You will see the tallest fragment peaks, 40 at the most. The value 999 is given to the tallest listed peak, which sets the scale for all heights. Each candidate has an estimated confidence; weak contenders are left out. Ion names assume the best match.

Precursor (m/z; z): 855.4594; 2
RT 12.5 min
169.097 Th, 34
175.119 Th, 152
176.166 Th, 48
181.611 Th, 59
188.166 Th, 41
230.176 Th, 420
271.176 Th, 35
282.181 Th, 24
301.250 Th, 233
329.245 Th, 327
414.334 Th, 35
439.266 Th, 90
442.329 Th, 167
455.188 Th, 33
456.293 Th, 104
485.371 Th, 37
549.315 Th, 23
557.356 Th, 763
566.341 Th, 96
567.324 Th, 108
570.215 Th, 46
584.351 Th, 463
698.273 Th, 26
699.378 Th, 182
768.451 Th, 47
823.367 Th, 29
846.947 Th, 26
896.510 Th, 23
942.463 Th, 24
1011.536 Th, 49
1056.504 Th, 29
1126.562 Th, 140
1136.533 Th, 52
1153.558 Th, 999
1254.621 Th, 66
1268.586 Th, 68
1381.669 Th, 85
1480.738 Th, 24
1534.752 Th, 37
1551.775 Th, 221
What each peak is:
175.119 y1+
456.293 y4+
584.351 y5+
699.378 y6+
942.463 y8+
1056.504 y9+
1153.558 y10+
1268.586 y11+
1381.669 y12+
442.329 b2+
557.356 b3+
768.451 b5+
896.510 b6+
1011.536 b7+
1126.562 b8+
1254.621 b9+
271.176 y2-NH3+
439.266 y4-NH3+
567.324 y5-NH3+
1136.533 y10-NH3+
414.334 a2+
846.947 p-NH3++
169.097 PA internal
282.181 PAL internal
455.188 DPNQ internal
570.215 PNQDD internal
698.273 PNQDDQ internal
Match: (tmt)-VIDPNQDDQPALR (confidence 0.99)
Calculated monoisotopic mass: 1708.8947 Da
Error: +5.6 ppm
Protein: Universal stress protein E (uspE, P0AAC2)
Protein positions: 10-22
Termini: one end was not made by the enzyme

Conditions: This one is from Escherichia coli. The proteins had been digested by trypsin. Instrument: Orbitrap Fusion; fragmentation: HCD.